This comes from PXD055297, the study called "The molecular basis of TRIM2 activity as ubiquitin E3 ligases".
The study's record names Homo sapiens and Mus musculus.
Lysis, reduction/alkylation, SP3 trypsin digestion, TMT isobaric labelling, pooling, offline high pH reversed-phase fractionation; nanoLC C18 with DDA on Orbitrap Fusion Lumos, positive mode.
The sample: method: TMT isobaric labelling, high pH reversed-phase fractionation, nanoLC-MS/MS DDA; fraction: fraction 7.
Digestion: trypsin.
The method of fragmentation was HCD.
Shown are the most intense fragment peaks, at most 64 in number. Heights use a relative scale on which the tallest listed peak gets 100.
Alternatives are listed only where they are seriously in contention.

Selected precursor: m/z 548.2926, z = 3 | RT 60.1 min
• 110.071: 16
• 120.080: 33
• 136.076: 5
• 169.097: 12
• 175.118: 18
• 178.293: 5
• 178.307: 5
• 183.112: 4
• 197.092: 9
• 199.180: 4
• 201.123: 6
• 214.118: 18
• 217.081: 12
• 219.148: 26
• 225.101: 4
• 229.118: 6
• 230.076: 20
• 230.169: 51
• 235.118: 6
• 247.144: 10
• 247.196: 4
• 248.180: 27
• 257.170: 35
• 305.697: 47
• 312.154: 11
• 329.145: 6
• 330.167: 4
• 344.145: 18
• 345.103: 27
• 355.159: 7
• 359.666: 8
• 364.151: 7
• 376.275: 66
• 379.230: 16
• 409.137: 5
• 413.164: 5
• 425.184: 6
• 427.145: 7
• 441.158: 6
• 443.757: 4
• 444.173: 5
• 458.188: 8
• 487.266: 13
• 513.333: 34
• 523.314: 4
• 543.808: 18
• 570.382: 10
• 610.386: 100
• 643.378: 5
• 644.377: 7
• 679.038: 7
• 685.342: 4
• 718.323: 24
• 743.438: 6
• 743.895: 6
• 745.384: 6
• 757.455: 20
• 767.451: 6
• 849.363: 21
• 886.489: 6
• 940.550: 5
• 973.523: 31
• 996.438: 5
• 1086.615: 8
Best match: VNDDLISEFPHK[TMT6plex] (0.99)
Molecular formula: C71[13C]4H116N17[15N]O23
Monoisotopic mass: 1641.8565 Da
Precursor error: -0.3 ppm
Share of listed intensity explained: 71%
Bonds covered: 10 of 11
Observed mass: 1641.856 Da
Residues the ladder does not order: V1-N2
Peak assignments:
376.28,y(1) +K[TMT6plex]
513.33,y(2) +H
257.17,y(2)²⁺
610.39,y(3) +P
305.70,y(3)²⁺
757.46,y(4) +F
379.23,y(4)²⁺
886.49,y(5) +E
443.76,y(5)²⁺
973.52,y(6) +S
487.27,y(6)²⁺
1086.62,y(7) +I
543.81,y(7)²⁺
214.12,b(2) +VN
329.15,b(3) +D
444.17,b(4) +D
197.09,b(2)-NH3
427.15,b(4)-NH3
183.11,internal-IS-H2O
201.12,internal-IS
217.08,internal-SE
229.12,internal-DL
230.08,internal-ND
235.12,internal-PH
312.15,internal-ISE-H2O
330.17,internal-ISE
344.15,internal-DDL
345.10,internal-NDD
364.15,internal-SEF
458.19,internal-NDDL
110.07,imm(H)
120.08,imm(F)
230.17,tag ion